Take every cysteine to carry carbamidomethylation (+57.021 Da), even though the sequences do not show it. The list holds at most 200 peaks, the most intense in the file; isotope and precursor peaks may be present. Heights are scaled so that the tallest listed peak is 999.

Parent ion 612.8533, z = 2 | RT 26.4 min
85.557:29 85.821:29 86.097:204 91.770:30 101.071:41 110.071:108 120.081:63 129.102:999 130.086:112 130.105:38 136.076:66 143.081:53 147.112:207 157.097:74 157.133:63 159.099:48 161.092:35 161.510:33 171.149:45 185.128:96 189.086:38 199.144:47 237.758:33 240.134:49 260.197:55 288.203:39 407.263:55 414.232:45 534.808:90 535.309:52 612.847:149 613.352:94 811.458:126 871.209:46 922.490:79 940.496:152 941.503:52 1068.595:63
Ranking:
1) GVKEFKEFLK	0.99
Calculated monoisotopic mass: 1223.6914 Da; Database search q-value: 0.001; Taxon: Pseudoramibacter alactolyticus
Identified fragments: y1 at 147.112, y2 at 260.197, y3 at 407.263, y6 at 811.458, y7 at 940.496, y8 at 1068.595, y8++ at 534.808, b2 at 157.097, b4 at 414.232, y1-NH3 at 130.086, y7-H2O at 922.490, a2 at 129.102, prec++ at 612.847, L/I immonium at 86.097, F immonium at 120.081, a2 isotope at 130.105, y8++ isotope at 535.309, prec++ isotope at 613.352, y7 isotope at 941.503

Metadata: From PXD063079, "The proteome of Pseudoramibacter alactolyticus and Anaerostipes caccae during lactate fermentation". The study's record names Anaerostipes caccae and Pseudoramibacter alactolyticus. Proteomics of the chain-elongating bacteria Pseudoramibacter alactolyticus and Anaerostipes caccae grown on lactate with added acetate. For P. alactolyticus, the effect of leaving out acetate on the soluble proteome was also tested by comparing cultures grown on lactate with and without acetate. The sample: material: cells; time: mid-exponential phase. Digestion of the proteins employed trypsin. Spectra from Q Exactive, fragmentation method HCD.